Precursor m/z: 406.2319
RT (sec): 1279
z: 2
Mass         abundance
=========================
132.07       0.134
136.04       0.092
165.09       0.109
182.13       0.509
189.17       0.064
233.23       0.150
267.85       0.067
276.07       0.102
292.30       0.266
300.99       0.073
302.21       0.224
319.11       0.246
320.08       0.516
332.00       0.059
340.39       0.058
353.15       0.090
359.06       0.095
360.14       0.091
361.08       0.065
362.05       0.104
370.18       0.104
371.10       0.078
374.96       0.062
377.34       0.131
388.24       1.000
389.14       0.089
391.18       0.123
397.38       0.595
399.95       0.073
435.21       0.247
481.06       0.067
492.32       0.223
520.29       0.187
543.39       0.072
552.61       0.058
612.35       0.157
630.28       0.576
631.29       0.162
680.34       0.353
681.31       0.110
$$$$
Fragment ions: 132.07: y1+, 233.23: y2+, 320.08: y3+, 520.29: y5+, 292.30: b2+, 391.18: b3+, 492.32: b4+, 680.34: b6+, 302.21: y3-H2O+, 397.38: prec-H2O++, 681.31: b6+ isotope
Candidate: YKVTSTL (confident, 99%)
Chemical formula: C37H62N8O12; Calculated monoisotopic mass: 810.4487 Da; Mass error: +0.6 ppm; Cleavages seen: 5 of 6; Peptide ends: one end was not made by the enzyme; Residues the ladder does not order: Y1-K2

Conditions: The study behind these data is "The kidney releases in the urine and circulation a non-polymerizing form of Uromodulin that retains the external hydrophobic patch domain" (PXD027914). The material is from Homo sapiens. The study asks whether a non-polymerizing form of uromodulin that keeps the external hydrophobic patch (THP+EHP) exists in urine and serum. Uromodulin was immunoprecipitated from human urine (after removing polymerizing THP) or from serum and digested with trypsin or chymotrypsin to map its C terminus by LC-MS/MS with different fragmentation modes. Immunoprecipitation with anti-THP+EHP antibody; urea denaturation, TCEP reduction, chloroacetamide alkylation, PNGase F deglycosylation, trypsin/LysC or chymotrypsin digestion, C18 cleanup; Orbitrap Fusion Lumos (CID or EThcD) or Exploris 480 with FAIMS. The sample: method: Orbitrap Fusion Lumos, chymotrypsin digest, CID. Cleavage enzyme: chymotrypsin. Fragmented using CID. Fragments were measured at unit resolution, so match them within 0.5 m/z.